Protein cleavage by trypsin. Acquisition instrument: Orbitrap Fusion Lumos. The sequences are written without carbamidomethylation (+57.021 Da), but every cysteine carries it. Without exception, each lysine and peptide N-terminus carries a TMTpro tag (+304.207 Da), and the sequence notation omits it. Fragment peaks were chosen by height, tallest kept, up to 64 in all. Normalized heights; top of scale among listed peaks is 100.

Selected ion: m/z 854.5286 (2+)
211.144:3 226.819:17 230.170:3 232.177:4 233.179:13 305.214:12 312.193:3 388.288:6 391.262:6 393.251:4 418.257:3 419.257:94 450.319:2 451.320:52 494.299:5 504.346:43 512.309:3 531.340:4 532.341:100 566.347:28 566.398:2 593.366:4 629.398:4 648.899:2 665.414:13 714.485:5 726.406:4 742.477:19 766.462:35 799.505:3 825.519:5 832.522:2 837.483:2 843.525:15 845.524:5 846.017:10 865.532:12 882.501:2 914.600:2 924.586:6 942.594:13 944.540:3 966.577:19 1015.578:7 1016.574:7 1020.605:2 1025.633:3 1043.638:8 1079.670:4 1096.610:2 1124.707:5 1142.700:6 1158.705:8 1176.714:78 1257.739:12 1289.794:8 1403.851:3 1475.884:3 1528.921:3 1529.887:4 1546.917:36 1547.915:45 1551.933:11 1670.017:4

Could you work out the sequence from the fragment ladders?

A precursor at m/z 854.5286 with charge 2+ means a neutral mass of 1707.043 Da.

y series | from C-terminus | start H2O + H+ (19.018):
y1 451.320: +432.302 = K(+304.21)
y2 566.347: +115.027 = D
y3 665.414: +99.067 = V
y4 766.462: +101.048 = T
y5 865.532: +99.070 = V
y6 966.577: +101.045 = T
y7 1079.670: +113.093 = L/I
y8 1176.714: +97.044 = P
y9 1289.794: +113.080 = L/I
Between the last y ion and the whole peptide (MH+): 418.26 = N with the terminal +304.21

b ions, from the N-terminus, starting at a proton (1.007):
b1 419.257: +418.250 = N with the terminal +304.21
b2 532.341: +113.084 = L/I
b3 629.398: +97.057 = P
b4 742.477: +113.079 = L/I
b5 843.525: +101.048 = T
b6 942.594: +99.069 = V
b7 1043.638: +101.044 = T
b8 1142.700: +99.062 = V
b9 1257.739: +115.039 = D
What is left from the last b ion to MH+ less water: 432.30 = K(+304.21)

This spectrum was matched to NIPLTVTVDK, which has a computed mass of 1707.043 Da. Note that the steps do not separate L from I.

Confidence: 0.99
Fragment ions: 451.32 [y1]; 566.35 [y2]; 665.41 [y3]; 766.46 [y4]; 865.53 [y5]; 966.58 [y6]; 1079.67 [y7]; 1176.71 [y8]; 1289.79 [y9]; 419.26 [b1]; 532.34 [b2]; 629.40 [b3]; 742.48 [b4]; 843.53 [b5]; 942.59 [b6]; 1043.64 [b7]; 1142.70 [b8]; 1257.74 [b9]; 1158.71 [y8-18]; 825.52 [b5-18]; 924.59 [b6-18]; 1025.63 [b7-18]; 1124.71 [b8-18]; 391.26 [a1]; 504.35 [a2]; 714.49 [a4]; 914.60 [a6]; 845.52 [parent-18^2+]; 846.02 [parent-17^2+]; 211.14 [int. IP]; 312.19 [int. PLT]; 512.31 [int. PLTVT]; 305.21 [tag ion]